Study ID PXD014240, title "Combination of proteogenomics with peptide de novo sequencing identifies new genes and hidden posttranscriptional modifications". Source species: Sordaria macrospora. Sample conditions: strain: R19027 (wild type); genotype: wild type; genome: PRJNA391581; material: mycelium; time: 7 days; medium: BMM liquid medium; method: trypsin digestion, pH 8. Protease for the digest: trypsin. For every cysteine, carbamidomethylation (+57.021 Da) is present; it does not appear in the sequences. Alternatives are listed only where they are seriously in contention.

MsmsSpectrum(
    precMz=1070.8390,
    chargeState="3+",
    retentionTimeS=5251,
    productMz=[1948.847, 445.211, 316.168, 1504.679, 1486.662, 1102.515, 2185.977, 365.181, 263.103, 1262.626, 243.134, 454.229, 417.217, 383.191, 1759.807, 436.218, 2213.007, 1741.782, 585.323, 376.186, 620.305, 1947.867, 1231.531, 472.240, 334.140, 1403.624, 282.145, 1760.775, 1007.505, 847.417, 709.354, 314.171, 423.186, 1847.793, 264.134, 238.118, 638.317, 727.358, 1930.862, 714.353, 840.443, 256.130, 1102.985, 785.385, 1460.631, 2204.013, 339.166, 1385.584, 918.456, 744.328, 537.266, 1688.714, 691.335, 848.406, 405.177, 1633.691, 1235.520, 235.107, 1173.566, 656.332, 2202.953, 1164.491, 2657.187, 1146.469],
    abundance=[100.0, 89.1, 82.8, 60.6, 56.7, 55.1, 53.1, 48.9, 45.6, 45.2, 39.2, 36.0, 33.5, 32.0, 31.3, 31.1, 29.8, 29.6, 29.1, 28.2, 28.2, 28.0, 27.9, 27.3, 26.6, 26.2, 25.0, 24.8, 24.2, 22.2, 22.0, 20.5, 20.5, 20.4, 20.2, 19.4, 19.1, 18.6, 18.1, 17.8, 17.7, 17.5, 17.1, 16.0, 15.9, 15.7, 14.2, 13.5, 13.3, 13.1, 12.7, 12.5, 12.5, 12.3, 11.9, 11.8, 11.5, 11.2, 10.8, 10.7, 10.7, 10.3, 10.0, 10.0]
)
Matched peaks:
238.118 → int. PSA-18
256.130 → int. PSA
314.171 → int. ALE
316.168 → b3
334.140 → int. GFE
376.186 → int. IFD
405.177 → y4-18
417.217 → a4
423.186 → y4
445.211 → b4
454.229 → int. PSAPT
472.240 → int. PTTTA
585.323 → int. PTTTAI
714.353 → b7
785.385 → b8
1007.505 → y10
1102.515 → b22(2+)
1262.626 → y13
1930.862 → b19-18
2185.977 → b22-18
2204.013 → b22
2657.187 → b27-18
Proposed peptide: MALEPTAAGSEFHGFETATPSAPTTTAIFDAA
How sure: 90%
Mods: none
Explained intensity: 40%
Protein match: Uncharacterized protein (SMACR_08579, A0A8S8ZXX0)
Taxon: Sordaria macrospora
Measured neutral mass: 3209.495 Da
Cleavage: one end was not made by the enzyme